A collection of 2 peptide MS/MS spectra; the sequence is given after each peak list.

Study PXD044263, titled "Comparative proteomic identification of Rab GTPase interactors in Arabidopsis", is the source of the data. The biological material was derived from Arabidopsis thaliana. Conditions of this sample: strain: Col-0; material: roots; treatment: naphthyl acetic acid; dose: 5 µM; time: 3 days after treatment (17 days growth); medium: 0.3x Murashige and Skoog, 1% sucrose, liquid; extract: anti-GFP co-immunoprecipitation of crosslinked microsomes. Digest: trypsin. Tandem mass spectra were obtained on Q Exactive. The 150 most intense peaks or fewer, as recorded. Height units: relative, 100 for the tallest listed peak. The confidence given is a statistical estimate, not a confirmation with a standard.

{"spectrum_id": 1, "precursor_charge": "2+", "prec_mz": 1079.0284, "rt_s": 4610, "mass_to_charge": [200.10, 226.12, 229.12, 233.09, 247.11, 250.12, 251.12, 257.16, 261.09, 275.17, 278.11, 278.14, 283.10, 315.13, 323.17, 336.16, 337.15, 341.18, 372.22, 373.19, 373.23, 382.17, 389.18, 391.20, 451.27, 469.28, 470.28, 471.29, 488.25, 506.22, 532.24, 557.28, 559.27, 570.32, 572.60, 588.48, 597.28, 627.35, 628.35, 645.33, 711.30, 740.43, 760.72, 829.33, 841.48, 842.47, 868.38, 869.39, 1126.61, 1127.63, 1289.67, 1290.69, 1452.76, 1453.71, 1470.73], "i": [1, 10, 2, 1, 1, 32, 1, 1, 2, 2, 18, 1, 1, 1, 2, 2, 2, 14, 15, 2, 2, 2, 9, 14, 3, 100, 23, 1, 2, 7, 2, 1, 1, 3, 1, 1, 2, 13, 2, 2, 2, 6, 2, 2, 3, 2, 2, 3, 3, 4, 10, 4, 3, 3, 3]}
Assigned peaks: y2 at 275.17; y3 at 372.22; y4 at 469.28; y5 at 570.32; y6 at 627.35; y7 at 740.43; y8 at 841.48; y11 at 1126.61; y12 at 1289.67; y13 at 1452.76; b2 at 278.11; b3 at 391.20; b4 at 506.22; b7 at 868.38; y2-H2O at 257.16; y4-H2O at 451.27; b2-NH3 at 261.09; b3-H2O at 373.19; a2 at 250.12; internal-AQ at 200.10; internal-PQ at 226.12; internal-LD at 229.12; internal-DAQ at 315.13; internal-PPQ at 323.17; a2 M+1 at 251.12; y3 M+1 at 373.23; y4 M+1 at 470.28; y4 M+2 at 471.29; y6 M+1 at 628.35
Candidates, best first:
- NYLDAQYYGDITIGTPPQK (confidence 99%)
Modified residues: none
Formula: C98H145N23O32

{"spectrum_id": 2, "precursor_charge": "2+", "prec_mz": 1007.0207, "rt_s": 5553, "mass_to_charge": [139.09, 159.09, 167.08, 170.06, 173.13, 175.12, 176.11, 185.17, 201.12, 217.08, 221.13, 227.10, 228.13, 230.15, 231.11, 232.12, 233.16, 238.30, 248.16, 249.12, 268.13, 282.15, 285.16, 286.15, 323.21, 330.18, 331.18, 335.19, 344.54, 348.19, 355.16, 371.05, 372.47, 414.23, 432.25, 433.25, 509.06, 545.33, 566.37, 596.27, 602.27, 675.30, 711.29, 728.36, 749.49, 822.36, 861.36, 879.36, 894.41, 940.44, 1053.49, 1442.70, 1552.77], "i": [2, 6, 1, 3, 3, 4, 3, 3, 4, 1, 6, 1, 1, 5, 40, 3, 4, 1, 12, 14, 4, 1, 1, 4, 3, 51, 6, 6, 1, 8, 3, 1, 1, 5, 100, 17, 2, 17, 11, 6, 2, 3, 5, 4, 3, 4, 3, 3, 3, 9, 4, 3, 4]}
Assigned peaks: y2 at 248.16; y3 at 335.19; y4 at 432.25; y5 at 545.33; y14 at 1552.77; b2 at 249.12; b3 at 348.19; y2-H2O at 230.15; y4-H2O at 414.23; b2-H2O at 231.11; b3-H2O at 330.18; a2 at 221.13; internal-TV-CO at 173.13; internal-TV at 201.12; internal-DT at 217.08; internal-NL at 228.13; imm(W) at 159.09; b2-H2O M+1 at 232.12; b3-H2O M+1 at 331.18; y4 M+1 at 433.25
Candidates, best first:
- FTVIFDTGSSNLWIPSTK (confidence 90%)
Modified residues: none
Formula: C94H141N21O28